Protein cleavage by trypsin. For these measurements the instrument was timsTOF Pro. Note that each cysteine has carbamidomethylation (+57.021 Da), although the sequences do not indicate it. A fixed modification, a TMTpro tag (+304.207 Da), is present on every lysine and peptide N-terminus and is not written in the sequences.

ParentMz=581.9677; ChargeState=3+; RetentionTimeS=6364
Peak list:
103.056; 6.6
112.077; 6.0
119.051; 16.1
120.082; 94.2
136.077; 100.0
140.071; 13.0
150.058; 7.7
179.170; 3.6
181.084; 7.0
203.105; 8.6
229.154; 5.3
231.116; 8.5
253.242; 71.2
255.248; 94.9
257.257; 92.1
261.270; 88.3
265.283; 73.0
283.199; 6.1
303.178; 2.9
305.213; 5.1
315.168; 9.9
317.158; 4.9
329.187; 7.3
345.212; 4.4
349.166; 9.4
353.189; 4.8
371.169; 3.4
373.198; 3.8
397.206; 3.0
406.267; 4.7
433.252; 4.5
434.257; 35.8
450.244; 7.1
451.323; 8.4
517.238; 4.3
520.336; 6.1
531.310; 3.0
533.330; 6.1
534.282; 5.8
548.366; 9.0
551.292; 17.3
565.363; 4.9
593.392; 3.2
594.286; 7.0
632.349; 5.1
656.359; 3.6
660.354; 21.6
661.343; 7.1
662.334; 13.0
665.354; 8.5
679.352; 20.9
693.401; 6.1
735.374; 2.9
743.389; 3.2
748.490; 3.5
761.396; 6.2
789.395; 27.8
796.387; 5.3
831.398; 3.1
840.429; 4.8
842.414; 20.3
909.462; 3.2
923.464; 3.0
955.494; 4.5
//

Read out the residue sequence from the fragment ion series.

Precursor m/z 581.9677 at 3+ works out to 1742.881 Da neutral mass.

y ladder, starting at 19.018 for water plus a proton, read from the C-terminus:
y2 303.178: +284.160 = a gap (could be Q + R, in either order)
y3 450.244: +147.066 = F
y4 551.292: +101.048 = T
y5 679.352: +128.060 = Q
y6 842.414: +163.062 = Y
y7 955.494: +113.080 = L/I
Final y -> MH+: 788.39 = an open gap

b fragments, read from the N-terminus, starting with one proton (1.007):
b1 434.257: +433.250 = E with the terminal +304.21
b2 531.310: +97.053 = P
b3 660.354: +129.044 = E
b4 789.395: +129.041 = E

So far the sequence reads EPEELYQTF(284.160 Da), with masses in place of the unread parts. Mass does not tell L from I, so L stands for either.

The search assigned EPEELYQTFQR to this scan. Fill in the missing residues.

QR weighs 284.160, for the gap of 284.160.
Whole peptide: calculated 1742.880 Da, measured 1742.881.

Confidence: very strong
Fragment matches: 136.08 [immonium Y]; 120.08 [immonium F]; 434.26 [b1]; 789.40 [b4]; 660.35 [b3]; 679.35 [y5]; 842.41 [y6]; 551.29 [y4]; 450.24 [y3]; 661.34 [y5-H2O]; 761.40 [a4]; 305.21 [whole tag]; 406.27 [a1]; 955.49 [y7]; 531.31 [b2]; 303.18 [y2]